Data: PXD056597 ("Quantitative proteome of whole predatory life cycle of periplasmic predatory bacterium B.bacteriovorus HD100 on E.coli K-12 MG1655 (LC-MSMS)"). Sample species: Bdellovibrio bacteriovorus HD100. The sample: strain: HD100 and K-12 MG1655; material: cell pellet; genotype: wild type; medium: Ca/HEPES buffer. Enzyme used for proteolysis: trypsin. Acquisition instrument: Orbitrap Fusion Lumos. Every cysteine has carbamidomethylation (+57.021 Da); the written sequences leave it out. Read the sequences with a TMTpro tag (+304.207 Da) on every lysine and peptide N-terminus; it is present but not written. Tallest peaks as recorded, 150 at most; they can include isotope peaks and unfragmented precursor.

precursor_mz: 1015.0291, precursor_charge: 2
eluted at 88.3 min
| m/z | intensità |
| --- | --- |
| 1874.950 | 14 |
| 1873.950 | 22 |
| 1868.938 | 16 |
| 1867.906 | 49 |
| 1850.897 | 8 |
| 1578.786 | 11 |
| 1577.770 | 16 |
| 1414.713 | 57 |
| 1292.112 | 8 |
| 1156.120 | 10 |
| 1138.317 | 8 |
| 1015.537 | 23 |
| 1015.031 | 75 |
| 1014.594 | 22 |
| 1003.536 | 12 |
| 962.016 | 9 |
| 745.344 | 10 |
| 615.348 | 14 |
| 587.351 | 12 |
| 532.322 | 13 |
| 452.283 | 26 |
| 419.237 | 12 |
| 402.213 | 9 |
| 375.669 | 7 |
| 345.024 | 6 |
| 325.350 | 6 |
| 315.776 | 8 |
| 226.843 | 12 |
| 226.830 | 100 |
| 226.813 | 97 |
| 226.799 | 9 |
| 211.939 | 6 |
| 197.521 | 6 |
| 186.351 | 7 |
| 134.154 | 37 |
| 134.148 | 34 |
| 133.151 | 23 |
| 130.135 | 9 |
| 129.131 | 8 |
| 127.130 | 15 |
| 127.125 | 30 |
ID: FYPGQEGWVELPFR - 0.90
Theoretical neutral mass: 2028.0430 Da
Cleavages seen: 5 of 13
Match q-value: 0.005
Species: Bdellovibrio bacteriovorus
Order not fixed by the main ion series: P3-E6, G7-E10, P12-R14
Fragment ions: {"1015.031": "precursor++", "1414.713": "y12", "134.154": "reporter ion", "134.148": "reporter ion", "127.125": "reporter ion", "452.283": "b1", "133.151": "reporter ion", "1015.537": "precursor++ isotope", "1577.770": "y13", "127.130": "reporter ion", "615.348": "b2", "532.322": "y4", "1003.536": "y8", "587.351": "a2", "419.237": "y3", "1578.786": "y13 isotope", "402.213": "y3-NH3", "130.135": "reporter ion", "129.131": "reporter ion"}